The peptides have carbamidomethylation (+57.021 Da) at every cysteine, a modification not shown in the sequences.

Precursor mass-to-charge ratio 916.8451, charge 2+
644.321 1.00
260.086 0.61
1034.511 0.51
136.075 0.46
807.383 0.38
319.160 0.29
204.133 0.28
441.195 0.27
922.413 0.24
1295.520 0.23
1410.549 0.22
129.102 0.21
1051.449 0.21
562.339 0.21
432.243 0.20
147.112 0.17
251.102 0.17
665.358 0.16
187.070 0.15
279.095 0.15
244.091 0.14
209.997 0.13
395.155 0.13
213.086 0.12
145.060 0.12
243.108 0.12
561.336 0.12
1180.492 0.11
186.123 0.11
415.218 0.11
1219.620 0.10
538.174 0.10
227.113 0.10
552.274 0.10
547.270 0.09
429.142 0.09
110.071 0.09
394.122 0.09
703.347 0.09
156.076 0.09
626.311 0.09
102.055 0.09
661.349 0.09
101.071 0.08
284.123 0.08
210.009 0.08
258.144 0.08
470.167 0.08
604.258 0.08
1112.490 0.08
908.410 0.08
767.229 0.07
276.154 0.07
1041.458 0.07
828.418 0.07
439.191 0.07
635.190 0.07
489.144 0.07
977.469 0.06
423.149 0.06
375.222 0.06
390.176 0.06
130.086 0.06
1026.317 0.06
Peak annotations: 147.11 y1 +K, 204.13 y2 +G, 319.16 y3 +D, 432.24 y4 +L, 547.27 y5 +D, 644.32 y6 +P, 807.38 y7 +Y, 922.41 y8 +D, 1051.45 y9 +E, 1180.49 y10 +E, 1295.52 y11 +D, 1410.55 y12 +D, 145.06 b2 +SG, 260.09 b3 +D, 423.15 b4 +Y, 538.17 b5 +D, 1026.32 b9, 129.10 y1-H2O, 130.09 y1-NH3, 186.12 y2-H2O, 415.22 y4-NH3, 626.31 y6-H2O, 635.19 b6-H2O, 395.16 a4, 213.09 internal PD, 251.10 internal DY-CO, 279.10 internal DY, 394.12 internal DYD, 441.20 internal PDLD, 489.14 internal DDEE, 102.06 imm(E), 136.08 imm(Y)
Assignment: SGDYDDEEDYPDLDGK [0.99]
Modified residues: none
Molecular formula: C76H105N17O36
Precursor error: -8.3 ppm
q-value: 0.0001
Observed mass: 1831.676 Da
Specificity: one end was not made by the enzyme
Order not shown by the fragments: S1-G2

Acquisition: The sample under study is from Actinia fragacea. Conditions of this sample: extract: SDT buffer protein extract, trypsin digest. Protease: trypsin. Spectra from Q Exactive HF, fragmentation method HCD.